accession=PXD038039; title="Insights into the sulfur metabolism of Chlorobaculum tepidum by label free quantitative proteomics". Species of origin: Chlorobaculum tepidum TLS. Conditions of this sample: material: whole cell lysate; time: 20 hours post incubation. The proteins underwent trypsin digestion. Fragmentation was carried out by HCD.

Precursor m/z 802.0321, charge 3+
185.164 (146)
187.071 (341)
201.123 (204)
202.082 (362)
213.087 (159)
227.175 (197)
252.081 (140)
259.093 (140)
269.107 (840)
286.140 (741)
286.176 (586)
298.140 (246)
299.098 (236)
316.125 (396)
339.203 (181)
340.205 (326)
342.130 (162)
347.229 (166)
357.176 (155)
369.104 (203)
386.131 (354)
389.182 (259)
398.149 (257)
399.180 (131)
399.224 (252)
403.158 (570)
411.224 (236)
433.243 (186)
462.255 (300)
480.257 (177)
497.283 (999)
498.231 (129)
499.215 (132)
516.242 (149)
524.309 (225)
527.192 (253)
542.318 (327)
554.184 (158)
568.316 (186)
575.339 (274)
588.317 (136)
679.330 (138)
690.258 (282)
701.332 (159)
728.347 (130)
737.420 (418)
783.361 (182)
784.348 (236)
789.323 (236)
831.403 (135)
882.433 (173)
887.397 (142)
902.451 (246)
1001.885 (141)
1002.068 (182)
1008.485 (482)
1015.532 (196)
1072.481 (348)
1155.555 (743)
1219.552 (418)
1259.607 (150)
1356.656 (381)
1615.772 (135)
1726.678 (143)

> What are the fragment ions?
433.243 y4 | 831.403 y7 +NHF | 902.451 y8 +A | 1015.532 y9 +L | 1259.607 y11 +DE | 1356.656 y12 +P | 1615.772 y15 +TGT | 269.107 b2 +MH | 398.149 b3 +E | 527.192 b4 +E | 690.258 b5 +Y | 789.323 b6 +V

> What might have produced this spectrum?
MHEEYVTGTPDELANHFTGQK
Certainty: almost certain
Next best: none found
Likely co-fragmented peptide: TALVFGQM(ox)NEPPGAR [z=2] - 286.176 b3 | 497.283 y5 | 1072.481 y10 | 1219.552 y11